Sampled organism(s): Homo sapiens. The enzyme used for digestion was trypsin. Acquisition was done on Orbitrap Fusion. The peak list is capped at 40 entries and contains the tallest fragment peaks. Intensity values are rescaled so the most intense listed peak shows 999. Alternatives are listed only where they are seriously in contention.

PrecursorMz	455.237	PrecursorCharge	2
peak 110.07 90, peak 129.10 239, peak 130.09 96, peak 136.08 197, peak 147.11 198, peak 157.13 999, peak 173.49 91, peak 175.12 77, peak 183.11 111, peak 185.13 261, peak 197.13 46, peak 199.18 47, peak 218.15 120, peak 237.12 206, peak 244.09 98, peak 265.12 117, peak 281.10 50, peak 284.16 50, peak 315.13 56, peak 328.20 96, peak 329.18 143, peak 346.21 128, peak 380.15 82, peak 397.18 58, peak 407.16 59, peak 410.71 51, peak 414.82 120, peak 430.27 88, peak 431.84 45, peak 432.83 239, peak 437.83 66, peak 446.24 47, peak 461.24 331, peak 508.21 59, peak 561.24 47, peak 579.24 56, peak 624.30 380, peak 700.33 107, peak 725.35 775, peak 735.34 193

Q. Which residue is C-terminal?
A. Lysine, symbol K.

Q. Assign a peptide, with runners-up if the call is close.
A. ALTYDQAK - high, 99%

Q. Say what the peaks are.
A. 157.13 (a2), 725.35 (y6), 624.30 (y5), 461.24 (y4), 185.13 (b2), 129.10 (y1-H2O), 237.12 (TY-CO internal), 147.11 (y1), 136.08 (immonium Y), 329.18 (y3-NH3), 346.21 (y3), 218.15 (y2), 265.12 (TY internal), 244.09 (DQ internal), 130.09 (y1-NH3), 328.20 (y3-H2O), 380.15 (TYD internal), 407.16 (YDQ internal), 508.21 (TYDQ internal), 315.13 (DQA internal), 410.71 (y7-H2O++), 446.24 (prec-H2O++)

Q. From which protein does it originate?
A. Replication factor C subunit 1 (RFC1, P35251), residues 827 to 834.

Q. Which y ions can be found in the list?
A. y1, y2, y3, y4, y5 and y6.

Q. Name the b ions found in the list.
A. b2.